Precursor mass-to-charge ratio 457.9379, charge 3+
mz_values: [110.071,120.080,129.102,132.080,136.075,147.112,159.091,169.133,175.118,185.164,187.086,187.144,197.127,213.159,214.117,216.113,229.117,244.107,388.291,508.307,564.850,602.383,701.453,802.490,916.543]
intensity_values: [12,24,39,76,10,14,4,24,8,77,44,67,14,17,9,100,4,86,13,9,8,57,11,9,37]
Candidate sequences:
#1 GWLVNTVVDKLK (confident, 99%)
Formula: C64H106N16O17; Theoretical neutral mass: 1370.7922 Da; Precursor mass error: -0.2 ppm; Share of listed intensity explained: 62%; Bond coverage: 7 of 11; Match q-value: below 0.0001; Residues the ladder does not order: G1-W2, N5-T6, V8-D9, K10-L11
Fragment ions:
y(1)-H2O+: 129.102
y(1)+: 147.112
immonium W: 159.091
int. LV-CO: 185.164
int. LV: 213.159
int. VN: 214.117
a(2)+: 216.113
b(2)+: 244.107
y(3)+: 388.291
y(9)++: 508.307
y(10)++: 564.850
y(5)+: 602.383
y(6)+: 701.453
y(8)+: 916.543

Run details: organism=Pseudomonas putida KT2440. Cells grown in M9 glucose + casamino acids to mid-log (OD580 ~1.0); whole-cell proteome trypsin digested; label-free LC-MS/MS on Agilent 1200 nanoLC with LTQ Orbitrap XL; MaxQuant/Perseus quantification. Sample details: strain: PaW85 (KT2440 isogenic); material: whole cells; genotype: rluA deletion; medium: M9 glucose + casamino acids; time: mid-log phase. The enzyme used for digestion was trypsin. MS instrument: LTQ Orbitrap XL.